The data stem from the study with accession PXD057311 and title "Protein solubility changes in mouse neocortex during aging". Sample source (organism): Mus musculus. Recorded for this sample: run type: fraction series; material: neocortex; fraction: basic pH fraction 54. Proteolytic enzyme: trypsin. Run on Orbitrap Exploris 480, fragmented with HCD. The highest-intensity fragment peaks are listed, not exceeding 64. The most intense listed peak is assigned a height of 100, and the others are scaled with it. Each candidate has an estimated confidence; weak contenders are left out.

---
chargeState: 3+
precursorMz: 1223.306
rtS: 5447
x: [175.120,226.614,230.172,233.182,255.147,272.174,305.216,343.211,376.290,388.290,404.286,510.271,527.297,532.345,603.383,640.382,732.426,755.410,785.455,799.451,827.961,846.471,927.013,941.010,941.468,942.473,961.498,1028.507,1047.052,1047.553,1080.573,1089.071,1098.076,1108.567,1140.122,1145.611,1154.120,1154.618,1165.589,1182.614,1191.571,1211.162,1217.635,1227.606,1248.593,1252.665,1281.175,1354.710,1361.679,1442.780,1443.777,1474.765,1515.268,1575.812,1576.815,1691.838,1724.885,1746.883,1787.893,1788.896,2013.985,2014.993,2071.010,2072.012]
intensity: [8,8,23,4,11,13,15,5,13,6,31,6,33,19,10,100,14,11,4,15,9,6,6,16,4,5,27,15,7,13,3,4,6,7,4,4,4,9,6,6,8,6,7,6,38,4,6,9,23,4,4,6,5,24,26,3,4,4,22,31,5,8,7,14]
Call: (tmtpro)-VQAENDFGK(tmtpro)GPEPDTIIGYSGEDLPSAPR (confidence 0.99)
Chemical formula: C149[13C]14H253N37[15N]4O54
Bonds covered: 24 of 28
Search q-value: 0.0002
Residues whose order the peaks leave open: P11-E12, P13-D14, G21-E22, P25-S26
Annotated peaks: y6+ at 640.382, y12+ at 1248.593, y5+ at 527.297, y17+ isotope at 1788.896, b1+ at 404.286, b6+ at 961.498, y15+ isotope at 1576.815, y15+ at 1575.812, y13+ at 1361.679, y17+ at 1787.893, b2+ at 532.345, b12++ at 941.010, y10+ at 1028.507, tag ion at 305.216, b9++ at 799.451, y20+ isotope at 2072.012, b4+ at 732.426, b14++ isotope at 1047.553, y2+ at 272.174, a1+ at 376.290, y2-NH3+ at 255.147, y7+ at 755.410, b3+ at 603.383, b10++ at 827.961, b16++ isotope at 1154.618, y1+ at 175.120, y11+ at 1191.571, y19+ isotope at 2014.993, b7+ at 1108.567, b14++ at 1047.052, y20+ at 2071.010, p-NH3+++ at 1217.635, y14+ at 1474.765, b5+ at 846.471, b8+ at 1165.589, y5-NH3+ at 510.271, y19+ at 2013.985, y3+ at 343.211, b15-NH3++ at 1089.071, b16++ at 1154.120, y9+ at 941.468, b16-NH3++ at 1145.611, a7+ at 1080.573